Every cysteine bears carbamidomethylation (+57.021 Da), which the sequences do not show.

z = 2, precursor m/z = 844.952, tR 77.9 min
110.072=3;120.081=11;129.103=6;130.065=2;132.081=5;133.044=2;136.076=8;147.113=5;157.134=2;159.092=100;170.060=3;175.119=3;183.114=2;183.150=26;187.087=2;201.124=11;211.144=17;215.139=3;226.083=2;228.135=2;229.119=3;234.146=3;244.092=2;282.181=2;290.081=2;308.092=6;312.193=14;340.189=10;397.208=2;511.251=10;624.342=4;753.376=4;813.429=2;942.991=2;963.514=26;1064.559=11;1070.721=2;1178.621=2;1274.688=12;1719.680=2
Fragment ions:
147.113,y1 +K
234.146,y2 +S
397.208,y3 +Y
511.251,y5 +GG
624.342,y6 +L
753.376,y7 +E
963.514,y9 +PI
1064.559,y10 +T
1274.688,y12 +PL
229.119,b2 +DL
129.103,y1-H2O
201.124,a2
183.150,PL-CO internal
211.144,PL internal
215.139,LT internal
228.135,LGG internal
312.193,PLT internal
340.189,PIE internal
136.076,Imm-Y
159.092,Imm-W
Proposed peptide: DLWPLTPIELGGYSK - near certain, 99%
Modifications: none | Chemical formula: C80H121N17O23 | Bond coverage: 10 of 14 | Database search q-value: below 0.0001 | Measured neutral mass: 1687.889 Da

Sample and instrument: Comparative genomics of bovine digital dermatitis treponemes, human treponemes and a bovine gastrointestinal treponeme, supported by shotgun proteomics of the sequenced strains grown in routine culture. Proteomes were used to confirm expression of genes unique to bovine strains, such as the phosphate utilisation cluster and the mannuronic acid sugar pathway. Sample conditions: material: cell pellet. Digest: trypsin. Instrument for these spectra: Q Exactive.